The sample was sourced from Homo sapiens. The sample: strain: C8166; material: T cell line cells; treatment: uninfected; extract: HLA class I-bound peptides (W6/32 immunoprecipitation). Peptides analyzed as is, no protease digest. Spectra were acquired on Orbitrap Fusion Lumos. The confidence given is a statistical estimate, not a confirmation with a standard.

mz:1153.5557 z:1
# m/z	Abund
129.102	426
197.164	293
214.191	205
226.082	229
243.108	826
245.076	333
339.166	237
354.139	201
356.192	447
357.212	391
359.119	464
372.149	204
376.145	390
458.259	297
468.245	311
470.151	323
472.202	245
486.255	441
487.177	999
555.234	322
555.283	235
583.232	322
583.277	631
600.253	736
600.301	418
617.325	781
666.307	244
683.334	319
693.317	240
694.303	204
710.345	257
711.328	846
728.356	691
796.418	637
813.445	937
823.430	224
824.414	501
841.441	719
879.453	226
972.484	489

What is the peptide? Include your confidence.
KIDENQLMY
How sure: 0.99

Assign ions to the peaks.
357.212 b3, 486.255 b4, 600.301 b5, 728.356 b6, 841.441 b7, 972.484 b8, 468.245 b4-H2O, 583.277 b5-NH3, 710.345 b6-H2O, 711.328 b6-NH3, 823.430 b7-H2O, 824.414 b7-NH3, 214.191 a2, 458.259 a4, 813.445 a7, 354.139 int. ENQ-H2O, 356.192 int. NQL, 359.119 int. DEN, 372.149 int. ENQ, 472.202 int. IDEN, 487.177 int. DENQ

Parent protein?
Erbin (ERBIN, Q96RT1), residues 282 to 290.

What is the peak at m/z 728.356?
The signal at m/z 728.356 corresponds to b6, namely the first 6 residues (KIDENQ), charge 1+.

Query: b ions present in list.
b3, b4, b5, b6, b7 and b8.